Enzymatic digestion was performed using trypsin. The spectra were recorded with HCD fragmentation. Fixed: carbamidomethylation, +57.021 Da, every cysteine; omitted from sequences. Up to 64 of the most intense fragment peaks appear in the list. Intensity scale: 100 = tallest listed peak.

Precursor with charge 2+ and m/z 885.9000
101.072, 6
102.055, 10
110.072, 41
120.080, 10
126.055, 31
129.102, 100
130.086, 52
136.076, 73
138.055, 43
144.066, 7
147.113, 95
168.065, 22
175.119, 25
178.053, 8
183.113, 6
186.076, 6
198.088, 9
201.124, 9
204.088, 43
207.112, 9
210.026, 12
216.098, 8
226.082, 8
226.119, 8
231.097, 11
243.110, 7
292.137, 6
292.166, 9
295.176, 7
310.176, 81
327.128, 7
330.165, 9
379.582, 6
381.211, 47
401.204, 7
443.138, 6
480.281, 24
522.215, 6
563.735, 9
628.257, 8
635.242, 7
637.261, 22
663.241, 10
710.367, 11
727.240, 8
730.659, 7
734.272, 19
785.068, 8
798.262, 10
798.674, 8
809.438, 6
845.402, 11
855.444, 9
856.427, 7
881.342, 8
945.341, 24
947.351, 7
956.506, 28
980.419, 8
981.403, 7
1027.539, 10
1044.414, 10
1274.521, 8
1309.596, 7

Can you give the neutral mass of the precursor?
Subtract 1.00728 from the m/z and multiply the result by 2: 1769.785 Da.

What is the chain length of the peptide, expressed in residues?
The peptide has 15 residues.

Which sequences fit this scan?
QSEDM(ox)HAFVTEVAYK (prob. 99%)

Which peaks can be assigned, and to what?
y1 at 147.113 | y2 at 310.176 | y3 at 381.211 | y4 at 480.281 | y6 at 710.367 | y7 at 809.438 | y8 at 956.506 | y9 at 1027.539 | b2 at 216.098 | y1-H2O at 129.102 | y1-NH3 at 130.086 | y2-H2O at 292.166 | b2-H2O at 198.088 | b3-H2O at 327.128 | b4-NH3 at 443.138 | b6-NH3 at 727.240 | b7-NH3 at 798.262 | b8-NH3 at 945.341 | b9-NH3 at 1044.414 | b9-H2O^2 at 522.215 | b11-H2O^2 at 637.261 | a1 at 101.072 | int VT-H2O at 183.113 | int VT at 201.124 | int TE at 231.097 | int VTE at 330.165 | int TEVA at 401.204 | imm(E) at 102.055 | imm(H) at 110.072 | imm(F) at 120.080 | imm(Y) at 136.076

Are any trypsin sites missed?
Zero.

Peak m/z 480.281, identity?
The ion observed at m/z 480.281 is y4. It represents the last 4 residues (VAYK), charge 1+.